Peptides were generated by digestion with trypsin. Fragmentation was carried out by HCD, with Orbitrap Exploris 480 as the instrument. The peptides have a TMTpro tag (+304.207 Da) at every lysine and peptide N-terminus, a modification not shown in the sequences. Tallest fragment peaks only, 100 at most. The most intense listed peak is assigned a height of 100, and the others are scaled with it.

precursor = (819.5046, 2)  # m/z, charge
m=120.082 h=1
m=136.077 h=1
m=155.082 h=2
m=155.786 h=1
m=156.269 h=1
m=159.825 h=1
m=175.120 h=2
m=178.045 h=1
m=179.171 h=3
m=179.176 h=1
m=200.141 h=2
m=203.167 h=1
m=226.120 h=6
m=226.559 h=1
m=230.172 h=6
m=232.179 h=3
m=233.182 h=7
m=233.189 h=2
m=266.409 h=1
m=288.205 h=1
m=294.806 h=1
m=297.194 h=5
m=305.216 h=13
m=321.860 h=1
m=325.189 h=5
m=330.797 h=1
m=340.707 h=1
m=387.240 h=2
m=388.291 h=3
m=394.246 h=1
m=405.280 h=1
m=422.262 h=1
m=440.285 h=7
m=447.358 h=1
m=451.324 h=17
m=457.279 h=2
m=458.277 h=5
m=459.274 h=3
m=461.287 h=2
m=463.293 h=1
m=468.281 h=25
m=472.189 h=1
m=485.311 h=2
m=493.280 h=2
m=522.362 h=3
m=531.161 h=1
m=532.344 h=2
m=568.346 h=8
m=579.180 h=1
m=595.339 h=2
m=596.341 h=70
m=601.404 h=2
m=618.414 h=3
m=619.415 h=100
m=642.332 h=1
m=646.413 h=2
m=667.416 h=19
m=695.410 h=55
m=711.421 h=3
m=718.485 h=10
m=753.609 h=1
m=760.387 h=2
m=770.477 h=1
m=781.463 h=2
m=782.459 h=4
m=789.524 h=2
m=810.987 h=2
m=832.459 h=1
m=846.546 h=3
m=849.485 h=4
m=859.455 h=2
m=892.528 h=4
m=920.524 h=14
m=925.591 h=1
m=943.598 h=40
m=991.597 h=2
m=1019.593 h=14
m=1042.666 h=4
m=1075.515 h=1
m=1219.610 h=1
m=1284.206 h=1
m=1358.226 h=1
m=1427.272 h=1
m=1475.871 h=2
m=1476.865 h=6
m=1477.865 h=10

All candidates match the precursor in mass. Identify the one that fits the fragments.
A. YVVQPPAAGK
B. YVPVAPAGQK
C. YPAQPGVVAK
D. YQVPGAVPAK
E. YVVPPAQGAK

(D)
Looking at matched b and y ions, we get 2 for A, 2 for B, 3 for C, 14 for D and 3 for E.

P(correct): 99%
Peak assignments: y1 451.32; y2 522.36; y3 619.42; y4 718.49; y5 789.52; y6 846.55; y7 943.60; y8 1042.67; b1 468.28; b2 596.34; b3 695.41; b5 849.49; b6 920.52; b7 1019.59; y3-18 601.40; b5-17 832.46; a1 440.29; a2 568.35; a3 667.42; a6 892.53; a7 991.60; precursor-17^2+ 810.99; int PG 155.08; int PGA 226.12; int QVP 325.19; int PGAVPA 493.28; immonium Y 136.08; intact tag 305.22